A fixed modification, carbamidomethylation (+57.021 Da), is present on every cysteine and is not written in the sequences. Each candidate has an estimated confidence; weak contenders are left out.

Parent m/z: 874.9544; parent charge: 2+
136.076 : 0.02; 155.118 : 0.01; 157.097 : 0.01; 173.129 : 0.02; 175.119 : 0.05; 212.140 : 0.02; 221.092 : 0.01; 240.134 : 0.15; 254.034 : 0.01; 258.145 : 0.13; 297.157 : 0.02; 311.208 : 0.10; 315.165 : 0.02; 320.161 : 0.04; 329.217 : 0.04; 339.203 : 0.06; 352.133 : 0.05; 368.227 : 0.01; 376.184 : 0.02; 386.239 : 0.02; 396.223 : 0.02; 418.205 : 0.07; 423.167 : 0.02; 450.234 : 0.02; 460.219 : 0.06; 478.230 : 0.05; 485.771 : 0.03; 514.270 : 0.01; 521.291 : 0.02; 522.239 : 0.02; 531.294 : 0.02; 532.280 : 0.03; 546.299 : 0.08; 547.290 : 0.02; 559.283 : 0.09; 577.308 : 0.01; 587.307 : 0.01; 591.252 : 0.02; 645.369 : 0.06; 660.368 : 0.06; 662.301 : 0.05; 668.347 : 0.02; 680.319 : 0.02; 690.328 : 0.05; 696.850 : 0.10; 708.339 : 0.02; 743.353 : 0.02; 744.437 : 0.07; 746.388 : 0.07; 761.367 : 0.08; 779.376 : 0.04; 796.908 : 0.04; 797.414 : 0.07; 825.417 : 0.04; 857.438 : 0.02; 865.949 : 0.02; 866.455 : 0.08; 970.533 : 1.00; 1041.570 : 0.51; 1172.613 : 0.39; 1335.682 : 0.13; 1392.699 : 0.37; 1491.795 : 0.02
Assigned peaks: {"y(1)+": 175.12, "y(3)+": 418.21, "y(4)+": 546.30, "y(5)+": 645.37, "y(6)+": 744.44, "y(8)+": 970.53, "y(8)++": 485.77, "y(9)+": 1041.57, "y(9)++": 521.29, "y(10)+": 1172.61, "y(11)+": 1335.68, "y(11)++": 668.35, "y(12)+": 1392.70, "y(12)++": 696.85, "y(13)++": 746.39, "y(14)++": 796.91, "y(15)++": 825.42, "b(2)+": 157.10, "b(3)+": 258.15, "b(7)+": 708.34, "b(8)+": 779.38, "b(3)-H2O+": 240.13, "b(4)-H2O+": 339.20, "b(5)-H2O+": 396.22, "b(6)-H2O+": 559.28, "b(7)-H2O+": 690.33, "b(8)-H2O+": 761.37, "prec-H2O++": 865.95, "internal-GY": 221.09, "internal-GTVG": 315.17, "internal-VGY": 320.16, "internal-GYM": 352.13, "internal-GYMA": 423.17, "Y immonium": 136.08, "y(14)++ M+1": 797.41}
Possible identities:
#1 VGTVGYMAPEVVKNER, probability 99%
Mods: none
Elemental formula: C76H125N21O24S
Bond coverage: 13 of 15
From protein: G protein-coupled receptor kinase 6 (GRK6, P43250)
Location: 346-361
Protein's organism: Homo sapiens
Order not shown by the fragments: P9-E10, N14-E15

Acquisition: The analysed material came from Homo sapiens. Peptides were generated by digestion with trypsin. The data were collected using HCD fragmentation.